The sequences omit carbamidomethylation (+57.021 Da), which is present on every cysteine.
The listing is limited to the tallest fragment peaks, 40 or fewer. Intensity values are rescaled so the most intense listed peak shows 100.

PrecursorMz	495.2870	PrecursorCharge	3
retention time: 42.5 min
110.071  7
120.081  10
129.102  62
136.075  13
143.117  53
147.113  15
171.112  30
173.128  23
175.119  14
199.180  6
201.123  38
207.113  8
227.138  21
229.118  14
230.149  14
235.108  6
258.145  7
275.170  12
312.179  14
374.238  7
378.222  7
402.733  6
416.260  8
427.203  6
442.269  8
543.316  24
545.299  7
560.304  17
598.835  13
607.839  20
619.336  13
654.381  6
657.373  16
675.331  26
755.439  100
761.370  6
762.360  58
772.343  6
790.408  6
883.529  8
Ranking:
#1 GLVETTKPLEIQR: very high, 99%
Mods: none | Formula: C65H114N18O21 | Precursor error: -1.0 ppm | Bonds covered: 8 of 12 | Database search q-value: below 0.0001
Annotated peaks:
110.071  7 "none"
120.081  10 "none"
129.102  62 "none"
136.075  13 "none"
143.117  53 "a2"
147.113  15 "none"
171.112  30 "b2"
173.128  23 "none"
175.119  14 "y1"
199.180  6 "none"
201.123  38 "int. VE-CO"
207.113  8 "none"
227.138  21 "none"
229.118  14 "int. VE"
230.149  14 "int. TK"
235.108  6 "none"
258.145  7 "none"
275.170  12 "none"
312.179  14 "none"
374.238  7 "none"
378.222  7 "y6^2"
402.733  6 "none"
416.260  8 "y3"
427.203  6 "none"
442.269  8 "y7^2"
543.316  24 "y9^2"
545.299  7 "y4"
560.304  17 "none"
598.835  13 "y10-H2O^2"
607.839  20 "y10^2"
619.336  13 "none"
654.381  6 "none"
657.373  16 "y11^2"
675.331  26 "none"
755.439  100 "y6"
761.370  6 "none"
762.360  58 "none"
772.343  6 "none"
790.408  6 "none"
883.529  8 "y7"

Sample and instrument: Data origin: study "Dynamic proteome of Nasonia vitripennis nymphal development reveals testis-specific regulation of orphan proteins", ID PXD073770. Organism of origin: Nasonia vitripennis. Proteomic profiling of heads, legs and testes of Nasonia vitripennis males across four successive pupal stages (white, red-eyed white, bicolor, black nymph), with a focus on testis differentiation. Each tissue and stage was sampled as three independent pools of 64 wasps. The digesting enzyme was trypsin. Mass spectrometer: Q Exactive HF.